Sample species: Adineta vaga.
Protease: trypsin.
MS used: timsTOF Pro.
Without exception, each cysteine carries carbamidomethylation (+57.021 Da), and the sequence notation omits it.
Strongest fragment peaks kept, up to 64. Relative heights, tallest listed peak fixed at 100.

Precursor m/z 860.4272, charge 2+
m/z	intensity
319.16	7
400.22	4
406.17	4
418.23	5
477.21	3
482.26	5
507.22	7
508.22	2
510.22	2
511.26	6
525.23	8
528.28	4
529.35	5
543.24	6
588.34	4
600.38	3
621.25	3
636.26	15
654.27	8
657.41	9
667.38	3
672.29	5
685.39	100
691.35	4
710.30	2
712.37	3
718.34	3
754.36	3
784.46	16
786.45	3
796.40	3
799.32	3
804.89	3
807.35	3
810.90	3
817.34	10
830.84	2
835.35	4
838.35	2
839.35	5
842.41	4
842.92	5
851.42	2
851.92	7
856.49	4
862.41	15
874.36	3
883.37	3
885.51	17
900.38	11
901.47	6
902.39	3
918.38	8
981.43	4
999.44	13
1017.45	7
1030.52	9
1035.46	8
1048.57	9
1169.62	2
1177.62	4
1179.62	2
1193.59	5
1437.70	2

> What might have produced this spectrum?
- EPASGTEYTVPGLVDGK, firm

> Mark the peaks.
y3+: 319.16
y4+: 418.23
y6+: 588.34
y7+: 685.39
y8+: 784.46
y9+: 885.51
y10+: 1048.57
y11+: 1177.62
b6+: 543.24
b7+: 672.29
b8+: 835.35
b10+: 1035.46
y4-H2O+: 400.22
y7-H2O+: 667.38
b6-H2O+: 525.23
b7-H2O+: 654.27
b8-H2O+: 817.34
b9-H2O+: 918.38
b10-H2O+: 1017.45
a8+: 807.35
prec-H2O++: 851.42
prec-NH3++: 851.92
internal PGLVD: 482.26